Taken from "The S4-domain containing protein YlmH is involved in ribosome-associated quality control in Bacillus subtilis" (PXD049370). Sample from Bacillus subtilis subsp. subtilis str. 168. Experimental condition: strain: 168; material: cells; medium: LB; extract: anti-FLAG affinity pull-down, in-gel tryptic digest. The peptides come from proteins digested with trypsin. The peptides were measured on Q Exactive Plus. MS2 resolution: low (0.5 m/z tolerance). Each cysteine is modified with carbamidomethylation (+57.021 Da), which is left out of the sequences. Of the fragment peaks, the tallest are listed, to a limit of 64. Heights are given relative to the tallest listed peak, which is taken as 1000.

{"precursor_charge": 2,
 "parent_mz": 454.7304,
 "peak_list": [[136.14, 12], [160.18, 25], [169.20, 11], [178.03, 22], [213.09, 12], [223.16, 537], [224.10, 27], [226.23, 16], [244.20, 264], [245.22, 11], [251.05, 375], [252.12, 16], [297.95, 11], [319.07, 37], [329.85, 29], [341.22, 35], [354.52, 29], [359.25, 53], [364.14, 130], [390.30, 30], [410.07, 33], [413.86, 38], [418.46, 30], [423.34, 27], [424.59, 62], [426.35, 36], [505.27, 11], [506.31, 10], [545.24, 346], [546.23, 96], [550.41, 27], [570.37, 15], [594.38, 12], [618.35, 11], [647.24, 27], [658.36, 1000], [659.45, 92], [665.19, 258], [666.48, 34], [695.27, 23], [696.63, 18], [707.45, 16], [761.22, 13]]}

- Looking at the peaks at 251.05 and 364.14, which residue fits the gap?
  For a gap of 113.09, the match is leucine or isoleucine (L/I), with residue mass 113.08.

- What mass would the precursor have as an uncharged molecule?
  Subtract 1.00728 from the m/z and multiply the result by 2: 907.446 Da.

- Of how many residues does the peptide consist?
  Peptide length = 7 residues.

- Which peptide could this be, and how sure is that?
  SYLWDPK - 98%

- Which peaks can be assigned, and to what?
  223.16: a(2)
244.20: y(2)
251.05: b(2)
329.85: y(5)^2
341.22: y(3)-H2O
359.25: y(3)
364.14: b(3)
545.24: y(4)
546.23: y(4) M+1
647.24: b(5)-H2O
658.36: y(5)
659.45: y(5) M+1
665.19: b(5)

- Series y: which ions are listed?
  y2, y3, y4 and y5.

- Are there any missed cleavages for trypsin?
  Zero.

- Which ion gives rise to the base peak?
  That's y(5) at m/z 658.36, in other words the last 5 residues (LWDPK), charge 1+.

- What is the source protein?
  Uncharacterized HTH-type transcriptional regulator YwbI (ywbI, P39592), residues 290 to 296.